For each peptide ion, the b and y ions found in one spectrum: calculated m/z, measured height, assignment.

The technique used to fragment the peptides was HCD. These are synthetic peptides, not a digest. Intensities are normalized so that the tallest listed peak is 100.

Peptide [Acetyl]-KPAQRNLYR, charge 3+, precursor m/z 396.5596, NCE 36
171.113 13 b1
175.119 28 y1
338.182 5 y2
361.209 3 y5 2+
425.238 10 y6 2+
425.748 2 b7 2+
451.266 3 y3
460.757 49 y7 2+
509.283 100 y8 2+
565.309 6 y4

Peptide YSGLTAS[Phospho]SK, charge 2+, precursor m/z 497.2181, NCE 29
147.113 72 y1
251.103 97 b2
308.124 33 b3
421.208 11 b4
472.180 22 y4
573.228 63 y5
686.312 7 y6
743.333 100 y7
830.366 84 y8

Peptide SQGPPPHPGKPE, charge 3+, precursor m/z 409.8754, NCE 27
216.098 52 b2
245.113 45 y2
264.145 13 y5 2+
273.119 8 b3
332.674 8 y6 2+
373.208 2 y3
381.201 8 y7 2+
429.727 56 y8 2+
430.230 27 y4
467.225 1 b5
478.253 35 y9 2+
506.764 100 y10 2+
527.282 63 y5
664.341 10 y6
761.394 36 y7
858.447 80 y8

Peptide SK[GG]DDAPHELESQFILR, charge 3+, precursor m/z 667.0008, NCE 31
175.119 11 y1
288.203 5 y2
330.177 11 b2
401.287 6 y3
433.194 10 b7 2+
445.204 5 b3
497.715 18 b8 2+
548.355 11 y4
554.257 4 b9 2+
618.778 4 b10 2+
631.268 7 b5
636.341 22 y10 2+
676.414 4 y5
684.867 43 y11 2+
720.386 18 y12 2+
728.321 6 b6
763.446 29 y6
777.899 18 y13 2+
835.413 100 y14 2+
865.380 4 b7
892.489 29 y7
956.482 4 y15 2+
1005.573 33 y8
1134.615 20 y9
1368.727 4 y11

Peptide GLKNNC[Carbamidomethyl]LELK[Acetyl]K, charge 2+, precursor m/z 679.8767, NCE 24
147.113 39 y1
171.113 4 b2
299.208 6 b3
317.218 42 y2
413.251 10 b4
430.302 18 y3
527.294 4 b5
594.824 100 y9 2+
606.824 7 b10 2+
651.366 8 y10 2+
800.408 7 b7
832.460 17 y6
946.503 21 y7
1042.535 16 b9
1060.546 59 y8
1188.641 9 y9
1212.641 25 b10

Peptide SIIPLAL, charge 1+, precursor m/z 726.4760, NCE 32
201.123 19 b2
203.139 8 y2
314.207 8 b3
316.223 7 y3
411.260 8 b4
413.276 100 y4
524.344 1 b5
526.360 7 y5
595.381 2 b6

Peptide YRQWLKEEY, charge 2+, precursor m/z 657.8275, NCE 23
182.081 12 y1
311.124 6 y2
320.172 4 b2
440.166 9 y3
448.230 4 b3
502.769 38 b7 2+
567.291 100 b8 2+
568.261 18 y4
576.296 20 y8 2+
634.310 10 b4
681.345 6 y5
747.394 40 b5
875.489 39 b6
1004.531 22 b7